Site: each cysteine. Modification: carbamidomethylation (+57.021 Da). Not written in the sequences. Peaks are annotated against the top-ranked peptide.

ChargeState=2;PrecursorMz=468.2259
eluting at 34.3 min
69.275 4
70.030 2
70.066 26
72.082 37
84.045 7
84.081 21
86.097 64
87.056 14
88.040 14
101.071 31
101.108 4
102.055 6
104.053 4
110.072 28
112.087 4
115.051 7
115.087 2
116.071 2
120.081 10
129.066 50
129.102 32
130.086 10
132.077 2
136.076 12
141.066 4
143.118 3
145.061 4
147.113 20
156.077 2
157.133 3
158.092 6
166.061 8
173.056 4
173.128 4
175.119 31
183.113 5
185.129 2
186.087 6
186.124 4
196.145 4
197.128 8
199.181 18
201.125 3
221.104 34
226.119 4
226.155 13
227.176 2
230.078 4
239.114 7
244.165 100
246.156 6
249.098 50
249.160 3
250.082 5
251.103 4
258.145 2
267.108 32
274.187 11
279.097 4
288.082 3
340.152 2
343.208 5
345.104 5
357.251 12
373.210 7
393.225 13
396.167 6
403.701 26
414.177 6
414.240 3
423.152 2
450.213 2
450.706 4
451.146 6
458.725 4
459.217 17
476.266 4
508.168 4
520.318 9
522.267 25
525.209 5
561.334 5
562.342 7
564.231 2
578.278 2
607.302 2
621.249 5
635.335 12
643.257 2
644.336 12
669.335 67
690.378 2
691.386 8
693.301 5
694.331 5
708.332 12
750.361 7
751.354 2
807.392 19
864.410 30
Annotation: 147.113 [y1], 244.165 [y2], 357.251 [y3], 520.318 [y4], 635.335 [y5], 750.361 [y6], 807.392 [y7], 864.410 [y8], 129.066 [b2], 186.087 [b3], 129.102 [y1-H2O], 130.086 [y1-NH3], 226.155 [y2-H2O], 101.071 [a2], 158.092 [a3], 459.217 [p-H2O^2], 230.078 [GGD internal], 288.082 [GDD internal], 345.104 [GGDD internal], 451.146 [GDDY internal], 70.066 [Imm-P], 84.081 [Imm-K-NH3], 86.097 [Imm-L/I], 88.040 [Imm-D], 101.108 [Imm-K], 136.076 [Imm-Y]
Likeliest peptide: AGGDDYLPK, 0.99
Calculated mass: 934.4396 Da | Error: -2.5 ppm | Precursor neutral mass: 934.437 Da

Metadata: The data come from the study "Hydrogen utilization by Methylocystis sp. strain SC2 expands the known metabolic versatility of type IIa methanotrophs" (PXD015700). The sample originates from Methylocystis hydrogenophila. The sample: strain: SC2; material: cells. Cleaved with trypsin. Spectra were acquired on Q Exactive.